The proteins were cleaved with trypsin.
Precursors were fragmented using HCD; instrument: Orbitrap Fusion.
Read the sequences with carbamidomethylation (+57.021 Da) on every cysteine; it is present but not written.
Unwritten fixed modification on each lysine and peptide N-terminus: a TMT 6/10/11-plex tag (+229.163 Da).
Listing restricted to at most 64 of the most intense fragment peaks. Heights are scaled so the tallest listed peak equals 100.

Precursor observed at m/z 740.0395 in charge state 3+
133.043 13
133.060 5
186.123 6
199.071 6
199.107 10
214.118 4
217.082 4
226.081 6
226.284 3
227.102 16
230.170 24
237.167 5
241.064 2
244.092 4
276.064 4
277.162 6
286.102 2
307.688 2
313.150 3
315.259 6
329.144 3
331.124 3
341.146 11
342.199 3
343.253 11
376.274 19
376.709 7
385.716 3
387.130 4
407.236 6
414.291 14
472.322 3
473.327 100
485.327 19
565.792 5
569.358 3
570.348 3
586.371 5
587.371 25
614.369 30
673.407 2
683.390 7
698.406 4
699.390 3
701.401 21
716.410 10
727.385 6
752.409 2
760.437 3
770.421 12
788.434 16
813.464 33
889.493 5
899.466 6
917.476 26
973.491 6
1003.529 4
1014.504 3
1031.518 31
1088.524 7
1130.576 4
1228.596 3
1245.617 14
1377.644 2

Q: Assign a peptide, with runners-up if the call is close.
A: IAAESSENVDCPENPK
Confidence: firm
Competing matches: none found

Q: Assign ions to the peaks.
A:
| m/z | ion |
|---|---|
| 133.04 | imm. C(cam) |
| 186.12 | internal-NV-CO |
| 199.07 | internal-ES-H2O |
| 199.11 | internal-PE-CO |
| 214.12 | internal-NV |
| 217.08 | internal-ES |
| 226.08 | internal-EN-H2O |
| 227.10 | internal-PE |
| 230.17 | tag ion |
| 237.17 | y2²⁺ |
| 244.09 | internal-EN |
| 276.06 | internal-DC |
| 315.26 | a1 |
| 329.14 | internal-NVD |
| 331.12 | internal-SEN |
| 341.15 | internal-PEN |
| 343.25 | b1 |
| 376.27 | y1 |
| 387.13 | internal-CPE |
| 407.24 | y5²⁺ |
| 414.29 | b2 |
| 473.33 | y2 |
| 485.33 | b3 |
| 569.36 | y3-H2O |
| 570.35 | y3-NH3 |
| 586.37 | a4 |
| 587.37 | y3 |
| 614.37 | b4 |
| 673.41 | a5 |
| 683.39 | b5-H2O |
| 698.41 | y4-H2O |
| 699.39 | y4-NH3 |
| 701.40 | b5 |
| 716.41 | y4 |
| 760.44 | a6 |
| 770.42 | b6-H2O |
| 788.43 | b6 |
| 813.46 | y5 |
| 899.47 | b7-H2O |
| 917.48 | b7 |
| 973.49 | y6 |
| 1003.53 | a8 |
| 1031.52 | b8 |
| 1088.52 | y7 |
| 1130.58 | b9 |
| 1228.60 | b10-NH3 |
| 1245.62 | b10 |

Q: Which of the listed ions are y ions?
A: y1, y2, y3, y4, y5, y6 and y7.

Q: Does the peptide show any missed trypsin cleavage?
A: None.

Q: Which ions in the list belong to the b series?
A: b1, b2, b3, b4, b5, b6, b7, b8, b9 and b10.